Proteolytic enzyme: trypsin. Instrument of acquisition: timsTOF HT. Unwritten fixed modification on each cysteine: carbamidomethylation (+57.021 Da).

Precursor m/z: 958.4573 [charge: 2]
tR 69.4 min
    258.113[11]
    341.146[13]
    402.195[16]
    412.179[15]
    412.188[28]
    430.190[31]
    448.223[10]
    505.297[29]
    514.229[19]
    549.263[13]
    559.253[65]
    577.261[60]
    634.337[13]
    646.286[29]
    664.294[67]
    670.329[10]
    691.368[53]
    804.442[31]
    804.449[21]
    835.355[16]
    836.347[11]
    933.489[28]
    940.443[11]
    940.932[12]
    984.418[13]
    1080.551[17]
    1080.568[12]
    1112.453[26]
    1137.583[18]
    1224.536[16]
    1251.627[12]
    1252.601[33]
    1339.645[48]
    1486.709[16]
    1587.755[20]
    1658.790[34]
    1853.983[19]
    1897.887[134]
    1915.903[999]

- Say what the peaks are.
  y5 505.297, y6 634.337, y7 691.368, y8 804.449, y9 933.489, y10 1080.551, y11 1137.583, y12 1252.601, y13 1339.645, y13^2 670.329, y14 1486.709, y15 1587.755, y16 1658.790, b3 258.113, b5 430.190, b6 577.261, b7 664.294, b9 836.347, b11 1112.453, b5-H2O 412.179, b6-H2O 559.253, b7-H2O 646.286, a5 402.195, prec 1915.903

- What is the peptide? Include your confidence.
  AGEATFSN(deam)GFELGEGTLSK
ID confidence: almost certain
Alternatives: -

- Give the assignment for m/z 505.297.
  That peak, m/z 505.297, is y5: the last 5 residues (GTLSK), charge 1+.

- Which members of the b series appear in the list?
  b3, b5, b6, b7, b9 and b11.